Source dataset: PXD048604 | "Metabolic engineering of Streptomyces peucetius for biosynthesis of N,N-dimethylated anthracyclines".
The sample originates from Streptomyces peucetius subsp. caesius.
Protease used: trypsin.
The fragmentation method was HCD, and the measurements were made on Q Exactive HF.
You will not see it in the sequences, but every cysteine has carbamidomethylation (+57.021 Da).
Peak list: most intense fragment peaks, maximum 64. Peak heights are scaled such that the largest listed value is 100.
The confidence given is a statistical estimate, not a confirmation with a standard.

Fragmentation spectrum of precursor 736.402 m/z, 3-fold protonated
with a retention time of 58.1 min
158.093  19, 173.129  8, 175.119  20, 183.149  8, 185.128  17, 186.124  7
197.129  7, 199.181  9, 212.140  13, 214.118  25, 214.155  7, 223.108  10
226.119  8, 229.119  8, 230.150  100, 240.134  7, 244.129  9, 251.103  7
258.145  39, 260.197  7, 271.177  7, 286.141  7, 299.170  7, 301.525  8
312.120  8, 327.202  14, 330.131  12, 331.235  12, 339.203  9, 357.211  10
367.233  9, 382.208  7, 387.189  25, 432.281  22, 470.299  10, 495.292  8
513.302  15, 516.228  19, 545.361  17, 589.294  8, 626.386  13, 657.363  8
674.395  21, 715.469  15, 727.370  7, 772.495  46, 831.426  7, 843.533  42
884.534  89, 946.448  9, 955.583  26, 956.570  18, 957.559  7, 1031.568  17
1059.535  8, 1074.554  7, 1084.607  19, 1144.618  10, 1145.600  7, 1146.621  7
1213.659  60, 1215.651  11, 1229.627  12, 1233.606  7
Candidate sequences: {"DKIIGVYSANDGMAGGIITALK": 0.99}
Elemental formula: C97H163N25O31S; Backbone bonds with an ion: 13 of 21; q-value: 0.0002; Protein's organism: Streptomyces peucetius
Assigned peaks:
mz,ion
772.495,y8
843.533,y9
432.281,y4
956.570,y10-H2O
545.361,y5
715.469,y7
626.386,b6
331.235,y3
357.211,b3
470.299,b4
339.203,b3-H2O
244.129,b2
226.119,b2-H2O
260.197,y2
957.559,y10-NH3
299.170,int AGGI
1233.606,b12
1146.621,y12